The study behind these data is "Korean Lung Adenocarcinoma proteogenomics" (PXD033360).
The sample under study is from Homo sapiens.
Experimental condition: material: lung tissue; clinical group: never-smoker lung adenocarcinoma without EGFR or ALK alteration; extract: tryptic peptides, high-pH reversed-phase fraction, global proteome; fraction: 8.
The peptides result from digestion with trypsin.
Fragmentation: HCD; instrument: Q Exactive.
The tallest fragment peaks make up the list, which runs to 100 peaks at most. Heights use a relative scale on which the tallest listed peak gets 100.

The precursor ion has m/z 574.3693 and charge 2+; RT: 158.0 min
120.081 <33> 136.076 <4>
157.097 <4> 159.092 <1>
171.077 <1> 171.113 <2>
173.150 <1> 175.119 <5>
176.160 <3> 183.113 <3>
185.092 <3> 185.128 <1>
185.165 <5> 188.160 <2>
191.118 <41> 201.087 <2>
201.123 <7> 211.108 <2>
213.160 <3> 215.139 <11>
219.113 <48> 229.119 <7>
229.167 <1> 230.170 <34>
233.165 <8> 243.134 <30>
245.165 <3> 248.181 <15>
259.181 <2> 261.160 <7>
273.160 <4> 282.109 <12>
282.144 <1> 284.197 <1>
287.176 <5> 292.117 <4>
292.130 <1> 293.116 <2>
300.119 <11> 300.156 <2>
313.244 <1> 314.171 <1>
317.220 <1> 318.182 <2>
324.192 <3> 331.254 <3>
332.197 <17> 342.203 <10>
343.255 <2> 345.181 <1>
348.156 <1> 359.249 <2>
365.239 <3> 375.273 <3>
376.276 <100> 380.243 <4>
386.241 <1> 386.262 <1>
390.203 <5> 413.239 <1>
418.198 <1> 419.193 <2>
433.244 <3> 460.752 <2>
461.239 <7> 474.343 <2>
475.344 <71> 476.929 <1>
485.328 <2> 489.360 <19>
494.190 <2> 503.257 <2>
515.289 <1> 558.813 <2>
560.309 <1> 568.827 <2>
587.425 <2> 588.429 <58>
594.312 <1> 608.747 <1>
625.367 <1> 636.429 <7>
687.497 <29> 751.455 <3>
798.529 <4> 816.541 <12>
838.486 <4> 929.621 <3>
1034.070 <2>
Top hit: AFLEVLVK(tmt)
Estimated probability: 0.99
Close rivals: none
Elemental formula: C53[13C]4H95N10[15N]O13 | Theoretical neutral mass: 1146.7215 Da | Share of listed intensity explained: 76% | Bonds covered: 6 of 7 | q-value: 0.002 | Source protein: Collagen alpha-1(XII) chain (COL12A1, Q99715)
Assigned peaks: 376.28 (y(1)), 475.34 (y(2)), 588.43 (y(3)), 219.11 (b(2)), 191.12 (a(2)), 230.17 (intact tag), 120.08 (immonium F), 243.13 (int. LE), 687.50 (y(4)), 332.20 (b(3)), 816.54 (y(5)), 215.14 (int. LE-CO), 342.20 (int. LEV), 233.17 (int. FL-CO), 461.24 (b(4)), 261.16 (int. FL), 201.12 (int. EV-CO), 229.12 (int. EV), 390.20 (int. FLE), 185.17 (int. VL-CO), 798.53 (y(5)-H2O), 213.16 (int. VL), 433.24 (a(4)), 929.62 (y(6)), 324.19 (int. LEV-H2O), 359.25 (y(1)-NH3), 211.11 (int. EV-H2O), 560.31 (b(5))